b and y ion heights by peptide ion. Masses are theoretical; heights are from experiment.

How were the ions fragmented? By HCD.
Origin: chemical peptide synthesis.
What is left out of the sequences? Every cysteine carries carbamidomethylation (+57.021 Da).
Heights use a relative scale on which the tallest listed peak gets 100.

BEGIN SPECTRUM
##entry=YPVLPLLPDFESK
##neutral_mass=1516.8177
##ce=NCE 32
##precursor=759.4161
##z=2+
1257.709 = 10.0% "y11";
1158.641 = 19.0% "y10";
1045.556 = 100.0% "y9";
1008.576 = 3.0% "b9";
948.504 = 5.0% "y8";
835.420 = 16.0% "y7";
796.497 = 4.0% "b7";
722.336 = 70.0% "y6";
677.884 = 2.0% "y12^2";
579.824 = 3.0% "y10^2";
523.282 = 7.0% "y9^2";
510.256 = 11.0% "y4";
473.276 = 21.0% "b4";
363.187 = 2.0% "y3";
360.192 = 37.0% "b3";
261.123 = 38.0% "b2";
234.145 = 7.0% "y2";
147.113 = 5.0% "y1"
END SPECTRUM

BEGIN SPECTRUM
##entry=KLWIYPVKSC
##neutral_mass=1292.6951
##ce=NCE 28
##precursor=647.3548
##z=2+
1165.607 = 14.6% "y9";
1115.661 = 3.4% "b9";
1052.523 = 40.5% "y8";
1028.629 = 13.5% "b8";
900.534 = 20.2% "b7";
866.444 = 23.6% "y7";
801.466 = 2.2% "b6";
753.360 = 79.8% "y6";
704.413 = 32.6% "b5";
590.297 = 100.0% "y5";
558.334 = 12.4% "b9^2";
541.350 = 30.3% "b4";
526.765 = 3.4% "y8^2";
493.244 = 4.5% "y4";
428.266 = 23.6% "b3";
394.175 = 39.3% "y3";
266.081 = 53.9% "y2";
242.186 = 24.7% "b2";
179.048 = 37.1% "y1"
END SPECTRUM

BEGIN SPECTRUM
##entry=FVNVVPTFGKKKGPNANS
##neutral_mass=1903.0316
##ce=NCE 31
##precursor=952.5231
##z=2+
1444.791 = 11.0% "y14";
1345.722 = 89.0% "y13";
1248.670 = 4.0% "y12";
1147.622 = 3.0% "y11";
1000.553 = 7.0% "y10";
943.532 = 4.0% "y9";
900.002 = 2.0% "b17^2";
842.980 = 1.0% "b16^2";
829.455 = 6.0% "y16^2";
815.437 = 10.0% "y8";
772.433 = 3.0% "y15^2";
722.899 = 9.0% "y14^2";
687.342 = 16.0% "y7";
673.365 = 34.0% "y13^2";
624.838 = 1.0% "y12^2";
574.315 = 2.0% "y11^2";
559.324 = 13.0% "b5";
559.247 = 4.0% "y6";
502.226 = 3.0% "y5";
460.255 = 85.0% "b4";
361.187 = 100.0% "b3";
247.144 = 21.0% "b2"
END SPECTRUM

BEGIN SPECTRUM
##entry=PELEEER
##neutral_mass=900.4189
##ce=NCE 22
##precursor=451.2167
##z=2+
804.373 = 45.5% "y6";
675.331 = 100.0% "y5";
562.247 = 27.3% "y4";
433.204 = 9.1% "y3";
340.187 = 9.1% "b3";
304.162 = 18.2% "y2";
227.103 = 63.6% "b2"
END SPECTRUM

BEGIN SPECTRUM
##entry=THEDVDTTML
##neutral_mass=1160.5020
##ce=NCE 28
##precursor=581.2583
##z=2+
1030.415 = 18.1% "b9";
899.374 = 100.0% "b8";
798.326 = 27.7% "b7";
697.279 = 31.3% "b6";
582.252 = 30.1% "b5";
483.183 = 10.8% "b4";
399.667 = 2.4% "b7^2";
368.156 = 8.4% "b3";
364.190 = 4.8% "y3";
349.143 = 3.6% "b6^2";
263.142 = 53.0% "y2";
239.114 = 14.5% "b2";
132.102 = 36.1% "y1"
END SPECTRUM

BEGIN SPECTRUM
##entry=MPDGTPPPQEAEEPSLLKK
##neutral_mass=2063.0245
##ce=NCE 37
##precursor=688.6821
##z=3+
1465.790 = 5.0% "y13";
1368.737 = 21.0% "y12";
1143.626 = 31.0% "y10";
1014.583 = 31.0% "y9";
943.546 = 26.0% "y8";
921.413 = 15.0% "b9";
814.503 = 8.0% "y7";
781.925 = 30.0% "y14^2";
733.398 = 38.0% "y13^2";
696.302 = 22.0% "b7";
685.461 = 100.0% "y6";
684.872 = 6.0% "y12^2";
599.249 = 72.0% "b6";
502.197 = 69.0% "b5";
501.376 = 14.0% "y4";
401.149 = 6.0% "b4";
388.292 = 24.0% "y3";
343.234 = 7.0% "y6^2";
275.208 = 38.0% "y2";
229.101 = 5.0% "b2";
147.113 = 23.0% "y1"
END SPECTRUM

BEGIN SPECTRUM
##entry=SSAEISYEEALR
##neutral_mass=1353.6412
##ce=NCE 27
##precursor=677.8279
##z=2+
1180.584 = 7.0% "y10";
1109.547 = 15.0% "y9";
980.505 = 40.0% "y8";
867.421 = 100.0% "y7";
780.389 = 27.0% "y6";
617.325 = 14.0% "y5";
590.796 = 1.0% "y10^2";
575.267 = 3.0% "b6";
490.756 = 2.0% "y8^2";
488.283 = 4.0% "y4";
488.235 = 6.0% "b5";
375.151 = 40.0% "b4";
359.240 = 4.0% "y3";
288.203 = 3.0% "y2";
246.108 = 9.0% "b3";
175.119 = 5.0% "y1";
175.071 = 6.0% "b2"
END SPECTRUM

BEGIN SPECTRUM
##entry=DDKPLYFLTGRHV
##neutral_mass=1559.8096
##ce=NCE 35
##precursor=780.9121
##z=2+
1202.668 = 100.0% "y10";
1105.615 = 23.0% "y9";
992.531 = 54.0% "y8";
829.468 = 60.0% "y7";
732.356 = 3.0% "b6";
723.399 = 2.0% "y12^2";
722.373 = 2.0% "b12^2";
682.399 = 35.0% "y6";
665.885 = 9.0% "y11^2";
601.838 = 13.0% "y10^2";
569.315 = 33.0% "y5";
553.311 = 3.0% "y9^2";
496.758 = 3.0% "b8^2";
468.268 = 16.0% "y4";
456.209 = 8.0% "b4";
411.246 = 4.0% "y3";
359.156 = 6.0% "b3";
255.145 = 18.0% "y2";
231.061 = 2.0% "b2"
END SPECTRUM

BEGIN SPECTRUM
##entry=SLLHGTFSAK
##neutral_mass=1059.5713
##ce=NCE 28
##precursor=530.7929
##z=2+
914.473 = 15.0% "b9";
860.462 = 47.0% "y8";
843.436 = 11.0% "b8";
756.404 = 7.0% "b7";
747.378 = 100.0% "y7";
610.320 = 97.0% "y6";
609.336 = 8.0% "b6";
553.298 = 7.0% "y5";
508.288 = 5.0% "b5";
487.277 = 12.0% "y9^2";
451.266 = 20.0% "b4";
430.735 = 85.0% "y8^2";
374.193 = 98.0% "y7^2";
314.207 = 8.0% "b3";
305.182 = 6.0% "y3";
218.150 = 10.0% "y2";
201.123 = 63.0% "b2";
147.113 = 78.0% "y1"
END SPECTRUM

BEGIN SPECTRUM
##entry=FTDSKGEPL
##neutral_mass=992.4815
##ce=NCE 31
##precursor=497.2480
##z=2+
846.420 = 49.0% "y8";
765.341 = 28.0% "b7";
745.373 = 66.0% "y7";
636.299 = 3.0% "b6";
630.346 = 23.0% "y6";
543.314 = 8.0% "y5";
431.701 = 3.0% "b8^2";
364.150 = 3.0% "b3";
249.123 = 31.0% "b2";
229.155 = 100.0% "y2";
132.102 = 4.0% "y1"
END SPECTRUM

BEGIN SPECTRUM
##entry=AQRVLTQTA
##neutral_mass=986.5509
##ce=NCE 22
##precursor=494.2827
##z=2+
797.463 = 100.0% "b7";
788.462 = 11.0% "y7";
669.404 = 36.0% "b6";
632.361 = 3.0% "y6";
568.357 = 56.0% "b5";
533.293 = 3.0% "y5";
458.764 = 3.0% "y8^2";
455.272 = 9.0% "b4";
449.759 = 86.0% "b8^2";
420.209 = 19.0% "y4";
399.235 = 26.0% "b7^2";
356.204 = 7.0% "b3";
335.206 = 5.0% "b6^2";
319.161 = 14.0% "y3";
200.103 = 6.0% "b2";
191.103 = 82.0% "y2"
END SPECTRUM